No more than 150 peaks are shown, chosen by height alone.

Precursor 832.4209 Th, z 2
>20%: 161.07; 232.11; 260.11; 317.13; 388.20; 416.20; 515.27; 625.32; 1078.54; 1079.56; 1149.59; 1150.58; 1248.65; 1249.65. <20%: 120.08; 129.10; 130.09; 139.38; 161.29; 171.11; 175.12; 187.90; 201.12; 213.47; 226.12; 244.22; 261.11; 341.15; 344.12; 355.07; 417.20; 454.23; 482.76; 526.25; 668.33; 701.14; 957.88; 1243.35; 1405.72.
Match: [+57.0215]-MAGVVAPQDIVDYTK
Estimated confidence: moderate, 65%
Runners-up: M[+57.0215]AGVVAPQDIVDYTK (very low, 5%)
The doubt is over which residue is modified.
Precursor neutral mass: 1662.827 Da
Fragment annotation (first sequence):
526.25,y4
625.32,y5
1078.54,y9
1149.59,y10
1248.65,y11
260.11,b2
317.13,b3
416.20,b4
515.27,b5
129.10,y1-H2O
130.09,y1-NH3
161.07,a1
232.11,a2
388.20,a4
171.11,internal VA
226.12,internal PQ
341.15,internal PQD
454.23,internal PQDI
668.33,internal PQDIVD
261.11,b2+i
417.20,b4+i
1079.56,y9+i
1150.58,y10+i
1249.65,y11+i

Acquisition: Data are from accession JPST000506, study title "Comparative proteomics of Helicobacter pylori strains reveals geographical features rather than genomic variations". Recorded for this sample: organism: Helicobacter pylori. The digestion used trypsin.